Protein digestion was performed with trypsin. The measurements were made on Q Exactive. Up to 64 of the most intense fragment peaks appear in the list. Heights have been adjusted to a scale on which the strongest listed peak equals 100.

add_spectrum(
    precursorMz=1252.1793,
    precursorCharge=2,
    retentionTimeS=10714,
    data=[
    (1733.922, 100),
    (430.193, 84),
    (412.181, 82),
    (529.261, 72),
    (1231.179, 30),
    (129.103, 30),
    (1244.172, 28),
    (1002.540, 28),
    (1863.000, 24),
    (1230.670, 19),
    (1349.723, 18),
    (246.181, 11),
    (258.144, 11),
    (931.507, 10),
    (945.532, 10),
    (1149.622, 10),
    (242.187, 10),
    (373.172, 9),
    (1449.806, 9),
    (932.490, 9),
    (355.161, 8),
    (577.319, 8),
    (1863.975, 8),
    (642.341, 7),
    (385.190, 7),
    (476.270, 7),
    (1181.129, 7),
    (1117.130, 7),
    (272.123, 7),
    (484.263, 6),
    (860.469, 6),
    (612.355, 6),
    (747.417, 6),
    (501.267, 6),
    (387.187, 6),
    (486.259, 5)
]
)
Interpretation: [+43.0058]-VETGVIKPGMVVTFGPTGLTTEVK
Chance of being right: 90%
Modifications: carbamylation on the N-terminus; Molecular formula: C112H187N27O35S; Monoisotopic mass: 2502.3404 Da; Error: +1.5 ppm; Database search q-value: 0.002; Order taken from the database: P8-V11, V12-T13, P16-T17, G18-L19, T21-E22, V23-K24
Explained peaks: {"129.10": "y(1)-18", "242.19": "internal-IK", "246.18": "y(2)", "258.14": "internal-TGV", "272.12": "b(2)", "355.16": "b(3)-18", "373.17": "b(3)", "385.19": "internal-PGMV", "387.19": "internal-ETGV", "412.18": "b(4)-18", "430.19": "b(4)", "476.27": "y(4)", "501.27": "a(5)", "529.26": "b(5)", "577.32": "y(5)", "642.34": "b(6)", "747.42": "y(7)", "931.51": "y(18)^2", "945.53": "y(9)", "1002.54": "y(10)", "1149.62": "y(11)", "1181.13": "y(23)^2", "1349.72": "y(13)", "1733.92": "y(17)"}